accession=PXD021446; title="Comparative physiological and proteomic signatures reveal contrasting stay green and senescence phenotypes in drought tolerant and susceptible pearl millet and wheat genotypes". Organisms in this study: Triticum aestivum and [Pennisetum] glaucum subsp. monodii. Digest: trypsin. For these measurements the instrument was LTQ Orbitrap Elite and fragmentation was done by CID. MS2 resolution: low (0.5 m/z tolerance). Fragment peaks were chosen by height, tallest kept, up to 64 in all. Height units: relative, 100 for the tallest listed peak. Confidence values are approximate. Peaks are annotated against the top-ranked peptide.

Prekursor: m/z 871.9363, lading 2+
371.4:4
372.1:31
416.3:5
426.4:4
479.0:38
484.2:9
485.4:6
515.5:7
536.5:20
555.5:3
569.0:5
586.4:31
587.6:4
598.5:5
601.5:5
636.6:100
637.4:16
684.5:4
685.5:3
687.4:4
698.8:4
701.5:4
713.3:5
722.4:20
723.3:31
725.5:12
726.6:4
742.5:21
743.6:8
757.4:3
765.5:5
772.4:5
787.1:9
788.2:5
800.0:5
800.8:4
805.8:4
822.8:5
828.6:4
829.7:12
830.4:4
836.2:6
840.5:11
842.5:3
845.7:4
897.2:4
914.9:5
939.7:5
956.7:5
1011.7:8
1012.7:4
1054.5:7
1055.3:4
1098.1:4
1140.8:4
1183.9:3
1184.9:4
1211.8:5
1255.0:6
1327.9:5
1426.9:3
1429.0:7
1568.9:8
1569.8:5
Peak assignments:
ion	m/z
y12²⁺	636.6
y9²⁺	479.0
y6	586.4
y7	742.5
y10²⁺	536.5
y14²⁺	722.4
y7-NH3	725.5
y8-NH3	840.5
y15²⁺	787.1
y7 M+1	743.6
b16	1568.9
y10-NH3	1054.5
y4	416.3
b16 M+1	1569.8
y9	956.7
y9-NH3	939.7
y6 M+1	587.6
y7-NH3 M+1	726.6
y10-NH3 M+1	1055.3
Candidates:
1. VAEGDAEDVDRAVVAAR (99%)
Formula: C71H119N23O28
Theoretical neutral mass: 1741.8595 Da
Mass error: -0.8 ppm
Share of listed intensity explained: 53%
Bond coverage: 9 of 16
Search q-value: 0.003
Neutral mass: 1741.858 Da